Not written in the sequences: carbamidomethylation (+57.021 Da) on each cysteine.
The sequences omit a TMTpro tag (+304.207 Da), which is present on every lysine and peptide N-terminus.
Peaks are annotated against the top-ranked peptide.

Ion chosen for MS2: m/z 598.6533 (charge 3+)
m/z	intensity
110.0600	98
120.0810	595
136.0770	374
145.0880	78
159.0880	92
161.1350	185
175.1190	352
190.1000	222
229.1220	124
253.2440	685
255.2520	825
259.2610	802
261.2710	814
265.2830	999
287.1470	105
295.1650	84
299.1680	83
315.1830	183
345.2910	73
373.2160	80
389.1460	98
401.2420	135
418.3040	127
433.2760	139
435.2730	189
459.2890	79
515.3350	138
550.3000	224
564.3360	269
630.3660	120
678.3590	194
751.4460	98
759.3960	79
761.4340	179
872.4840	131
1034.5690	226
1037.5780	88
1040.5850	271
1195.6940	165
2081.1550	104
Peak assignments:
  175.1190 y1
  515.3350 y4
  630.3660 y5
  759.3960 y6
  872.4840 y7
  433.2760 b1
  678.3590 b3
  550.3000 y9-NH3²⁺
  120.0810 Imm-F
Sequence: QMNPFIEDILNR
Assignment confidence: 0.99
Mods: only the fixed ones | Formula: C73[13C]7H129N19[15N]2O23S | Precursor mass error: -4.8 ppm | Intensity explained: 20% | Cleavages seen: 7 of 11 | Protein: Exportin-T (Xpot, G3H9J8) | Location: 558-569 | Organism: Cricetulus griseus

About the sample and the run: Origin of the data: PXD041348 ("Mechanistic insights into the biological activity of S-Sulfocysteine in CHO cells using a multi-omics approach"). Species of origin: Cricetulus griseus. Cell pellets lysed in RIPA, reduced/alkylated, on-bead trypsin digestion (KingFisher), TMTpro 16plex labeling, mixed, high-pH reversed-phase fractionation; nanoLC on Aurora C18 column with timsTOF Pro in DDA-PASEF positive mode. Recorded for this sample: run type: fraction series; strain: CHO-K1 GS; material: cells; extract: tryptic peptides, high pH reversed-phase fraction; fraction: fraction 3. The protein sample was treated with trypsin for digestion. What were the spectra measured on? timsTOF Pro.